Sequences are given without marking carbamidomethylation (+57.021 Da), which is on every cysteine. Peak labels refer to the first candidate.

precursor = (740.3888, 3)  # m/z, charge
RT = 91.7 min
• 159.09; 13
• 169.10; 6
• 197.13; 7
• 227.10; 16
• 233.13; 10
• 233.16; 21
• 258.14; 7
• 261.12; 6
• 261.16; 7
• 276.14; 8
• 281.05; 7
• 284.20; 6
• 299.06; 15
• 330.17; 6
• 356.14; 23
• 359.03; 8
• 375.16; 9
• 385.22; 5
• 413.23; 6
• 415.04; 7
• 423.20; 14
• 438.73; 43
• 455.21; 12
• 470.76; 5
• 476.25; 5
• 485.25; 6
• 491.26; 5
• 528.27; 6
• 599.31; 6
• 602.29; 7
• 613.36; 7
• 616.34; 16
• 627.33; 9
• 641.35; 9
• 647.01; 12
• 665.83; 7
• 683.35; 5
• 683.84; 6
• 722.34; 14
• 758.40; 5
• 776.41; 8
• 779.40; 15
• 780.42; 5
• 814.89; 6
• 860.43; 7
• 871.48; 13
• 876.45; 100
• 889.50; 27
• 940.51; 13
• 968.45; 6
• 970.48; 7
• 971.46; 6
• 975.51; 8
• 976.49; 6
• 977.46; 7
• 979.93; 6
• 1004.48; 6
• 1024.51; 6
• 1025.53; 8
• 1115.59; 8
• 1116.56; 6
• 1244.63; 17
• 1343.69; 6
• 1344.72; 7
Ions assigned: y5 at 616.34, y6 +Y at 779.40, y7 +P at 876.45, y7(2+) at 438.73, y8 +V at 975.51, y11(2+) +PEE at 665.83, b2 +EK at 258.14, b5 +LLE at 613.36, b6 +Y at 776.41, b7 +L at 889.50, b9 +PE at 1115.59, b10 +E at 1244.63, b11 +V at 1343.69, y3-H2O at 385.22, y5-NH3 at 599.31, b6-H2O at 758.40, b7-H2O at 871.48, int VP at 197.13, int PE at 227.10, int PY-CO at 233.13, int PY at 261.12, int PEE at 356.14, int PYN at 375.16, int PEEV at 455.21, int PYNVQ at 602.29
Rank 1: EKLLEYLPEEVPYNVQQK
Probability: 0.99
Calculated monoisotopic mass: 2218.1522 Da; Error: -3.4 ppm; Bond coverage: 9 of 17; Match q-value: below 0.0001; Order taken from the database: E1-K2, L3-E5, P8-E9, N14-K18

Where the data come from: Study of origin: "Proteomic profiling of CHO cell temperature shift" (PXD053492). Source organism: Cricetulus griseus. The digesting enzyme was trypsin. The spectra come from Orbitrap Eclipse, and fragmentation was by HCD.